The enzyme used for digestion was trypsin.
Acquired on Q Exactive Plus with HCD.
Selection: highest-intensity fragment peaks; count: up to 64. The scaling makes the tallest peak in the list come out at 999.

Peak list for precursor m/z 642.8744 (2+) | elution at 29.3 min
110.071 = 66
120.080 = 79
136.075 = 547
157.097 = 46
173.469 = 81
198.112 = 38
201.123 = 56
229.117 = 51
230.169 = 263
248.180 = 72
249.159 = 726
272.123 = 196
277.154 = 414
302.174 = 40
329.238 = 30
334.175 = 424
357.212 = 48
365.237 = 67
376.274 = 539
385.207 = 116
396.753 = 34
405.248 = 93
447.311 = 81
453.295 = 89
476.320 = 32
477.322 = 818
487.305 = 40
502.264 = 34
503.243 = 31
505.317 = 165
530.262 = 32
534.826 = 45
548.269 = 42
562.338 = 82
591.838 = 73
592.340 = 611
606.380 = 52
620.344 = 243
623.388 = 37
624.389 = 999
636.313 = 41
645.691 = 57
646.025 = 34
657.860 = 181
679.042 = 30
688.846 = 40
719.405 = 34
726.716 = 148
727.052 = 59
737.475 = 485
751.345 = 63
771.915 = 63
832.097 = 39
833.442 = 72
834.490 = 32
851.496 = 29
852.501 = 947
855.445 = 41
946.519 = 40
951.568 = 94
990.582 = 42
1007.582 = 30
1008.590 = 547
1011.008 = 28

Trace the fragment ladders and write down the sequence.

The precursor m/z of 642.8744 at charge 2+ translates to a neutral mass of 1283.734 Da.

y series, C-terminal end first, starting from the mass of water plus a proton (19.018):
y1 376.274: +357.256 = K(+229.16)
y2 477.322: +101.048 = T
y3 624.389: +147.067 = F
y4 737.475: +113.086 = L/I
y5 852.501: +115.026 = D
y6 951.568: +99.067 = V
y7 1008.590: +57.022 = G
MH+ exceeds the last y ion by 276.15, corresponding to a gap that may be L/I + Y (this step gives no order)

From a start of one proton (1.007), the b ions read from the N-terminal end:
b2 277.154: +276.147 = a gap that may be L/I + Y (this step gives no order)
b3 334.175: +57.021 = G
b5 548.269: +214.094 = a gap that may be D + V (this step gives no order)

These singly charged ions give only part of the sequence: {276.147}GVDLFTK(tmt). L = Leu or Ile.

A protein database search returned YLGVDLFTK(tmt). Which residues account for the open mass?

Gap 276.147 -> YL (276.147)
The whole peptide comes to 1283.733 Da, against 1283.734 measured.

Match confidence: very strong
Peak annotations: y(1) 376.27, y(2) 477.32, y(3) 624.39, y(4) 737.48, y(5) 852.50, y(6) 951.57, y(7) 1008.59, b(2) 277.15, b(3) 334.18, b(5) 548.27, y(3)-H2O 606.38, y(5)-H2O 834.49, y(7)-H2O 990.58, b(5)-H2O 530.26, a(2) 249.16, int GV 157.10, int DL-CO 201.12, int DL 229.12, int GVD 272.12, int LGVD 385.21, imm F 120.08, imm Y 136.08, tag ion 230.17